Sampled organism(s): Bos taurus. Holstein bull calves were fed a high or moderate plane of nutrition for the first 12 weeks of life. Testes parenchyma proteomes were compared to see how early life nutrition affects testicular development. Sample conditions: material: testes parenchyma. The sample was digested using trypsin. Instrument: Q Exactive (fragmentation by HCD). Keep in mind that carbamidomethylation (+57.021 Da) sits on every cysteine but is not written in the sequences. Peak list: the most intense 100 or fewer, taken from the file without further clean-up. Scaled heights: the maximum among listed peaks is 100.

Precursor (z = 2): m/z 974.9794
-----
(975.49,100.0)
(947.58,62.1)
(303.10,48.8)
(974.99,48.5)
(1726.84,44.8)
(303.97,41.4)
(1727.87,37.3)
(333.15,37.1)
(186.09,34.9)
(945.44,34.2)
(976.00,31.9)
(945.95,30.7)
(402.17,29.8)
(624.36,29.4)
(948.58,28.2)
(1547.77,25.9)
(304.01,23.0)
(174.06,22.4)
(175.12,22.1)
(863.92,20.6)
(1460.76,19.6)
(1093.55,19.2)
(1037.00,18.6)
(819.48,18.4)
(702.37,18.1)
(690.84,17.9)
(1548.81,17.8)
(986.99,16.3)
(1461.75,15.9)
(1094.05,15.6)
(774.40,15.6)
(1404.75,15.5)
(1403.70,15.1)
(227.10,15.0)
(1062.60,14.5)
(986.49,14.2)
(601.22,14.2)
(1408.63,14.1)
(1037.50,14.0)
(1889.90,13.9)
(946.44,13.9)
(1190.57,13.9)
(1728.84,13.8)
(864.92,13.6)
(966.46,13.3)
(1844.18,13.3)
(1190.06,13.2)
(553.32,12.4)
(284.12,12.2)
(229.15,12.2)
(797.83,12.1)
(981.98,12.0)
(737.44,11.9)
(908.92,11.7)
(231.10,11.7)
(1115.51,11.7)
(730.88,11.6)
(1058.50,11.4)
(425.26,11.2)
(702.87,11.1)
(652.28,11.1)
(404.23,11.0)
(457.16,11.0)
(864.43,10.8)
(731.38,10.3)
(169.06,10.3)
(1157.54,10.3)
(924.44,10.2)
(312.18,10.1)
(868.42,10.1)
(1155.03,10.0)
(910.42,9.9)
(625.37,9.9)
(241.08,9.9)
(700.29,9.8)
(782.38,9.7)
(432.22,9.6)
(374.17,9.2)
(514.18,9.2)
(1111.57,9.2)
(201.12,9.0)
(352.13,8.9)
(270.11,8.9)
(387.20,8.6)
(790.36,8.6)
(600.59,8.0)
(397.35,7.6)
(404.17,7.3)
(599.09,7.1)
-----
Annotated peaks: 947.58 = y8, 303.10 = b2, 402.17 = b3, 624.36 = y5, 948.58 = y8 iso1, 1547.77 = y14, 174.06 = b1, 175.12 = y1, 1460.76 = y13, 702.37 = y12²⁺, 774.40 = y14²⁺, 1403.70 = y12, 1062.60 = y9, 966.46 = precursor-NH3²⁺, 553.32 = y4, 284.12 = internal GPE, 737.44 = y6, 730.88 = y13²⁺, 425.26 = y3, 702.87 = y12²⁺ iso1, 457.16 = internal PEDD, 731.38 = y13²⁺ iso1, 312.18 = y2, 374.17 = a3
Best hit: (ac)-MEVSGPEDDPLLAQLHR
Reliability: firm, 99%
PTMs: acetylation on the N-terminus
Precursor mass error: +4.2 ppm
Intensity explained: 30%
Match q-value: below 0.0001
Organism: Bos taurus
Neutral mass: 1947.944 Da
Residues whose order the peaks leave open: P6-D8, P10-L11